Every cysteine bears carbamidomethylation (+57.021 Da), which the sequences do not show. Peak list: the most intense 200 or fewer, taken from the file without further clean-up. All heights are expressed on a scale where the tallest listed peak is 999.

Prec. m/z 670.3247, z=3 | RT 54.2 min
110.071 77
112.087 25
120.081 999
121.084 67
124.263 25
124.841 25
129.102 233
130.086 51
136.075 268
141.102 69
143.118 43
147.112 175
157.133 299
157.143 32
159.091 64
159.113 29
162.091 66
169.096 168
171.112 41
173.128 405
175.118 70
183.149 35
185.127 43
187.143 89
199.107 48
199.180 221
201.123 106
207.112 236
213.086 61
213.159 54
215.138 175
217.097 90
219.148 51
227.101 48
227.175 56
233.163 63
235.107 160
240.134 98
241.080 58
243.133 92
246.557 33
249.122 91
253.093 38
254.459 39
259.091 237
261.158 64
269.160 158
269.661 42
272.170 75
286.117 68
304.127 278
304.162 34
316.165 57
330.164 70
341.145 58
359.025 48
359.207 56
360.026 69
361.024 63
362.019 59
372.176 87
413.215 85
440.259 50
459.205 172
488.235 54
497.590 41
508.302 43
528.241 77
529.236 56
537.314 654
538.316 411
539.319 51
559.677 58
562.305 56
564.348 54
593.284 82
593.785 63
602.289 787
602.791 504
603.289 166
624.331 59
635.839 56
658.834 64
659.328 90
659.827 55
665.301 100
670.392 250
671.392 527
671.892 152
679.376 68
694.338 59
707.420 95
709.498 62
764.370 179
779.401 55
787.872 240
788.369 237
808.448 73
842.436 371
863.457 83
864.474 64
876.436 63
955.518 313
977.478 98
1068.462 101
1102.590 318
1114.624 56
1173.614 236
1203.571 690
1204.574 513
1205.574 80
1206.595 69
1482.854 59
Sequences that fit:
1. FSSIEEIPENVVHDHEK | 0.99
Theoretical neutral mass: 2007.9538 Da
Precursor error: -0.8 ppm
Backbone bonds with an ion: 10 of 16
From protein: Carbohydrate sulfotransferase 10 (CHST10, O43529)
Protein's organism: Homo sapiens
Neutral mass: 2007.952 Da
Order taken from the database: F1-S2, S3-I4, P8-E9, N10-V11, H15-E16
Peaks accounted for: y1 = 147.112; y3 = 413.215; y3^2 = 207.112; y4 = 528.241; y5 = 665.301; y6 = 764.370; y8 = 977.478; y10 = 1203.571; y10^2 = 602.289; y11^2 = 658.834; y13^2 = 787.872; b2 = 235.107; y1-H2O = 129.102; y1-NH3 = 130.086; y10-H2O^2 = 593.284; b2-H2O = 217.097; b3-H2O = 304.127; internal SIE = 330.164; internal PEN = 341.145; internal IEE = 372.176; internal SIEE = 459.205; imm(H) = 110.071; imm(F) = 120.081; imm(F) 13C = 121.084; y10-H2O^2 13C = 593.785; y10^2 13C = 602.791; y10^2 13C2 = 603.289; y13^2 13C = 788.369; y10 13C = 1204.574; y10 13C2 = 1205.574

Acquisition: Biological source: Homo sapiens. Fragmentation was done with HCD.